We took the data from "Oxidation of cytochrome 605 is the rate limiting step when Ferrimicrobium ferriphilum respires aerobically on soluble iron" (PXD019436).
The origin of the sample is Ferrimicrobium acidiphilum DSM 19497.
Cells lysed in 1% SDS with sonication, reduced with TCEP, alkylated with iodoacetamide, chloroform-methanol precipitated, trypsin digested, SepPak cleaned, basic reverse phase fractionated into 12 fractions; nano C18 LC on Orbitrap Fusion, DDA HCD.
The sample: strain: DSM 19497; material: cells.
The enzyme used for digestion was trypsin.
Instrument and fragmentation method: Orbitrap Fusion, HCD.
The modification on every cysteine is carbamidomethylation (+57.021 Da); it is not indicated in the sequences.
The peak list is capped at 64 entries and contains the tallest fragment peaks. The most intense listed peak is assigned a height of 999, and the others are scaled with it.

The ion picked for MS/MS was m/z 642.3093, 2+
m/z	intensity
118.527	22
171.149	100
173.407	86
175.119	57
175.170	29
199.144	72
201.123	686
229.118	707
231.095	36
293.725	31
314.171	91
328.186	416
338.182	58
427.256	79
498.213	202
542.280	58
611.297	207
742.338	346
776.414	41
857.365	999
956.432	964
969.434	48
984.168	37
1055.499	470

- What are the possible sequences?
  1) DIVVDMICYR (very high, 99%)

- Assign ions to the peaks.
  y1+ +R: 175.119
y2+ +Y: 338.182
y3+ +C: 498.213
y4+ +I: 611.297
y5+ +M: 742.338
y6+ +D: 857.365
y7+ +V: 956.432
y8+ +V: 1055.499
b2+ +DI: 229.118
b3+ +V: 328.186
b4+ +V: 427.256
b5+ +D: 542.280
a2+: 201.123
internal-VV-CO: 171.149
internal-VV: 199.144
internal-VVD: 314.171

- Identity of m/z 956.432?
  The peak at m/z 956.432 is y7+: the last 7 residues (VDMICYR), charge 1+.

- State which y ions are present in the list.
  y1, y2, y3, y4, y5, y6, y7 and y8.

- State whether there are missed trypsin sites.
  There are none.